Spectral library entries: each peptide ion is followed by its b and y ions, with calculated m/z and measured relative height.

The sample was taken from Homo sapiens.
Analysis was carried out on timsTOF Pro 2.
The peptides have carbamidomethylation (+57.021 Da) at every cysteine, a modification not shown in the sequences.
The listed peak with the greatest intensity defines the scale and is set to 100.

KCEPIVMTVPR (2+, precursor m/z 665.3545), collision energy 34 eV
[272.172 68] "y2"
[289.133 77] "b2"
[371.240 33] "y3"
[418.175 100] "b3"
[472.288 13] "y4"
[603.328 33] "y5"
[702.397 48] "y6"
[727.381 89] "b6"
[815.481 12] "y7"
[912.534 89] "y8"
[1041.576 28] "y9"
[1201.607 27] "y10"

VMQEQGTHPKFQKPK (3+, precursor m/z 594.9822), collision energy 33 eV
[244.166 94] "y2"
[324.197 16] "y5 2+"
[359.175 85] "b3"
[372.261 40] "y3"
[436.771 60] "y7 2+"
[584.335 37] "y10 2+"
[642.314 34] "b11 2+"
[647.388 100] "y5"
[648.365 82] "y11 2+"
[712.886 76] "y12 2+"
[775.482 35] "y6"
[776.915 87] "y13 2+"
[842.435 16] "y14 2+"
[872.535 66] "y7"
[1136.552 18] "b10"
[1167.663 16] "y10"

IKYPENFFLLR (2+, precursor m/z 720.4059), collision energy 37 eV
[242.186 40] "b2"
[288.203 27] "y2"
[401.287 14] "y3"
[405.250 79] "b3"
[502.302 13] "b4"
[548.355 21] "y4"
[631.345 30] "b5"
[695.424 21] "y5"
[809.467 24] "y6"
[938.509 14] "y7"
[1035.562 94] "y8"
[1152.609 13] "b9"
[1198.625 100] "y9"
[1326.720 12] "y10"

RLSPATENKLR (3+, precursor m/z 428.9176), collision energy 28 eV
[270.192 23] "b2"
[288.203 26] "y2"
[357.224 100] "b3"
[416.298 30] "y3"
[454.277 12] "b4"
[464.764 24] "y8 2+"
[525.314 37] "b5"
[530.341 31] "y4"
[555.817 23] "b10 2+"
[626.362 7] "b6"
[659.383 54] "y5"
[755.405 31] "b7"
[760.431 28] "y6"
[831.468 12] "y7"

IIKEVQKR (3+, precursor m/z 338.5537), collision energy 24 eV
[303.214 95] "y2"
[394.243 87] "y6 2+"
[431.272 75] "y3"
[530.341 90] "y4"
[659.383 100] "y5"
[787.478 13] "y6"

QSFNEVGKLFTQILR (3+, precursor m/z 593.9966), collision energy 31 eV
[175.119 80] "y1"
[363.166 65] "b3"
[401.287 62] "y3"
[630.393 100] "y5"
[709.412 38] "y12 2+"
[777.462 12] "y6"
[890.546 26] "y7"
[1075.662 12] "y9"
[1174.731 14] "y10"

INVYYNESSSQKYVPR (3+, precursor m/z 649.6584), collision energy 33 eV
[186.124 56] "y3 2+"
[228.134 59] "b2"
[272.172 49] "y2"
[327.203 41] "b3"
[331.703 40] "y5 2+"
[371.240 25] "y3"
[439.248 9] "y7 2+"
[482.764 33] "y8 2+"
[490.266 19] "b4"
[526.280 61] "y9 2+"
[534.303 44] "y4"
[590.801 19] "y10 2+"
[647.823 100] "y11 2+"
[653.329 15] "b5"
[662.398 26] "y5"
[729.355 66] "y12 2+"
[790.457 18] "y6"
[810.886 36] "y13 2+"
[860.420 63] "y14 2+"
[877.489 16] "y7"
[896.415 27] "b7"
[917.442 31] "y15 2+"
[964.521 7] "y8"
[1051.553 35] "y9"
[1180.596 39] "y10"
[1294.639 34] "y11"
[1457.702 18] "y12"